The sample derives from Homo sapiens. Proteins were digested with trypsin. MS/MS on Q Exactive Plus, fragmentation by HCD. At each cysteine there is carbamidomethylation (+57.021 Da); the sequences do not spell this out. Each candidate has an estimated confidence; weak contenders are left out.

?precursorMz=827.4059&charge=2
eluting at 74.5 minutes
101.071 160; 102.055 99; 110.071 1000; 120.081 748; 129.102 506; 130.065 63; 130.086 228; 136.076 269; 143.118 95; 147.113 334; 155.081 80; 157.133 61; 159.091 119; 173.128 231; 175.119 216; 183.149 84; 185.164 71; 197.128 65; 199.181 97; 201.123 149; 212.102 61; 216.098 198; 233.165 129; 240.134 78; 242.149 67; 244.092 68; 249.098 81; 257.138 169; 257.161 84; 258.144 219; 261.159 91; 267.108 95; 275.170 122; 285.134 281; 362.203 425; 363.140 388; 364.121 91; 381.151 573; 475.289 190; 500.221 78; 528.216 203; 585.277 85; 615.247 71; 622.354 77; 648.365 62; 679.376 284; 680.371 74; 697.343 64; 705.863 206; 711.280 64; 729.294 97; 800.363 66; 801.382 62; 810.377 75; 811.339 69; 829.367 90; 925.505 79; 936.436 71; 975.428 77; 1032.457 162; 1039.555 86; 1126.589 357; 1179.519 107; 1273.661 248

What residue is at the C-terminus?
Lysine, i.e. K.

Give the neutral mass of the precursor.
1652.797 Da, calculated as (m/z − 1.00728) × 2.

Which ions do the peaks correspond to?
110.071 immonium H, 120.081 immonium F, 381.151 b3, 129.102 y1-H2O, 362.203 y3, 363.140 b3-H2O, 1126.589 y10, 147.113 y1, 679.376 y6, 285.134 internal-HF, 1273.661 y11, 173.128 internal-LS-CO, 130.086 y1-NH3, 258.144 y2-NH3, 705.863 y12++, 528.216 b4, 216.098 a2, 475.289 y4, 257.138 internal-HF-CO, 1032.457 b9, 101.071 immonium Q, 201.123 internal-LS, 233.165 internal-FL-CO, 275.170 y2, 1179.519 b10, 102.055 immonium E, 729.294 b6, 267.108 internal-EH, 261.159 internal-FL, 364.121 b3-NH3, 1039.555 y9, 257.161 y2-H2O, 249.098 internal-EH-H2O, 925.505 y8, 500.221 a4, 975.428 b8, 622.354 y5, 615.247 b5, 811.339 b7-NH3, 244.092 b2, 697.343 y12-NH3++, 711.280 b6-H2O

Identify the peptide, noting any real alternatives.
- NEHFSNVFGFLSQK - 99%

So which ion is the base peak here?
The ion observed at m/z 110.071 is immonium H. It represents the immonium ion of histidine.

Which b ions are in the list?
b2, b3, b4, b5, b6, b8, b9 and b10.